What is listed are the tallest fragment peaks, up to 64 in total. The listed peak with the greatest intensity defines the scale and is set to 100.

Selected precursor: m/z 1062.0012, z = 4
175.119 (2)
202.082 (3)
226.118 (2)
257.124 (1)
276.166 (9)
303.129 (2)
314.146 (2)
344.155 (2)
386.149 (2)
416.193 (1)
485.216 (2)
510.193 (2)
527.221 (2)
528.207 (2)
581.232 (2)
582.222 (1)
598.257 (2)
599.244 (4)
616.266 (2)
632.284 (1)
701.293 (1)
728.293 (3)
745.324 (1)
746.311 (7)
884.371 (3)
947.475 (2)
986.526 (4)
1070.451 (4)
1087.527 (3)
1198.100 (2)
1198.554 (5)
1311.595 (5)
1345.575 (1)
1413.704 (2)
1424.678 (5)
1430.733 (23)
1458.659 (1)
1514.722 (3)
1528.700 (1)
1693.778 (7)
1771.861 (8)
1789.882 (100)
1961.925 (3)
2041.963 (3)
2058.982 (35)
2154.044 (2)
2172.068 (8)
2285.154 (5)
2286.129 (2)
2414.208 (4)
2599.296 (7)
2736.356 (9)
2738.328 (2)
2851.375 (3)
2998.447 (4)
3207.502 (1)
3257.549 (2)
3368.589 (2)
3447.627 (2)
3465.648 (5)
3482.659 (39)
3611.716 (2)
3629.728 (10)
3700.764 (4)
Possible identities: {"SNTGGQAFPQC(+57.02)VFDHWQILPGDPFDNSSRPSQVVAETR": "99%"}
Chemical formula: C185H274N54O60S | Calculated monoisotopic mass: 4243.9770 Da | Precursor mass error: -0.3 ppm | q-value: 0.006 | Neutral mass: 4243.976 Da | Order not shown by the fragments: S1-N2, G4-Q6, P9-Q10, C11-V12, W16-Q17, G21-D22, P23-D25, N26-R29, P30-E36
Annotation:
m/z 175.119: y1
m/z 202.082: b2
m/z 226.118: PQ internal
m/z 257.124: GQA internal
m/z 276.166: y2
m/z 303.129: b3
m/z 314.146: GGQA internal
m/z 344.155: TGGQ internal
m/z 386.149: PQC(+57.02) internal
m/z 485.216: PQC(+57.02)V internal
m/z 527.221: b6-H2O
m/z 528.207: b6-NH3
m/z 598.257: b7-H2O
m/z 599.244: b7-NH3
m/z 616.266: b7
m/z 632.284: PQC(+57.02)VF internal
m/z 745.324: b8-H2O
m/z 746.311: b8-NH3
m/z 986.526: y9
m/z 1198.100: y22-H2O 2+
m/z 1413.704: y13-NH3
m/z 1430.733: y13
m/z 1771.861: y16-H2O
m/z 1789.882: y16
m/z 1961.925: y18
m/z 2041.963: y19-NH3
m/z 2058.982: y19
m/z 2154.044: y20-H2O
m/z 2172.068: y20
m/z 2285.154: y21
m/z 2286.129: y21 M+1
m/z 2599.296: y23
m/z 2736.356: y24
m/z 2851.375: y25
m/z 2998.447: y26
m/z 3257.549: y28
m/z 3368.589: y29-NH3
m/z 3465.648: y30-NH3
m/z 3482.659: y30
m/z 3611.716: y31-H2O
m/z 3629.728: y31
m/z 3700.764: y32

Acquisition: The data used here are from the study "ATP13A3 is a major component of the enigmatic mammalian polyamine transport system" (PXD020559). Organism of origin: Cricetulus griseus. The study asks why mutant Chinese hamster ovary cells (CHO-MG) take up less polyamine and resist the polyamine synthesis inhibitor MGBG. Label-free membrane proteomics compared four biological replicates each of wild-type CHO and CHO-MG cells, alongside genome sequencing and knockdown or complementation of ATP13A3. Conditions of this sample: strain: CHO cells; material: cells; extract: membrane fraction. Digestion of the proteins employed trypsin. Acquisition instrument: Q Exactive HF. Multiply charged fragments may be listed at their singly charged m/z, since the data were charge-deconvoluted.